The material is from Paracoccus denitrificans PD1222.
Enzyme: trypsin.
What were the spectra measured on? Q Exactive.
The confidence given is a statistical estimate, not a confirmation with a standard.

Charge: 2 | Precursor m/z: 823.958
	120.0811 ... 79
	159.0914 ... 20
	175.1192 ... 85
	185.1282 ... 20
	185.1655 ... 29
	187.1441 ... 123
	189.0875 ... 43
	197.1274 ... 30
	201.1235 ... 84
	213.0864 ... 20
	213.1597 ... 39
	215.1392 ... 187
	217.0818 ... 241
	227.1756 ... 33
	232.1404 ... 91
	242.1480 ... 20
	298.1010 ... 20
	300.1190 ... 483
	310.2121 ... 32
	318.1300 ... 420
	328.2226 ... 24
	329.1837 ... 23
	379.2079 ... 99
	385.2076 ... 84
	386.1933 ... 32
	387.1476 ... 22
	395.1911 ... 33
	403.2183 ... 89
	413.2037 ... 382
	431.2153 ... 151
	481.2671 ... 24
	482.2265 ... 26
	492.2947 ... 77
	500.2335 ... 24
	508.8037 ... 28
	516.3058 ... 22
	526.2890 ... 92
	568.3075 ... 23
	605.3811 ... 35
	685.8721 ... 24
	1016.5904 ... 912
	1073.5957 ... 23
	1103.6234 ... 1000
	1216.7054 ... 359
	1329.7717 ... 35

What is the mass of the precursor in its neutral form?
1645.901 Da. Working: subtract the proton mass 1.00728 from the m/z, then multiply by 2.

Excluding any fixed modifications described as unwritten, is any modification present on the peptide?
No modification to report.

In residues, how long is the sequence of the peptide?
It has 15 residues.

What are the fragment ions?
175.1192 y1 +R; 232.1404 y2 +G; 379.2079 y3 +F; 492.2947 y4 +L; 605.3811 y5 +L; 1016.5904 y9; 508.8037 y9 2+; 1103.6234 y10 +S; 1216.7054 y11 +L; 217.0818 b2 +SE; 318.1300 b3 +T; 431.2153 b4 +L; 300.1190 b3-H2O; 413.2037 b4-H2O; 526.2890 b5-H2O; 189.0875 a2; 403.2183 a4; 187.1441 TL-CO internal; 197.1274 TL-H2O internal; 201.1235 LS internal; 215.1392 TL internal; 227.1756 LL internal; 310.2121 TLL-H2O internal; 328.2226 TLL internal; 385.2076 LSPS internal; 120.0811 imm F

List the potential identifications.
  SETLLSPSNLLLFGR 0.99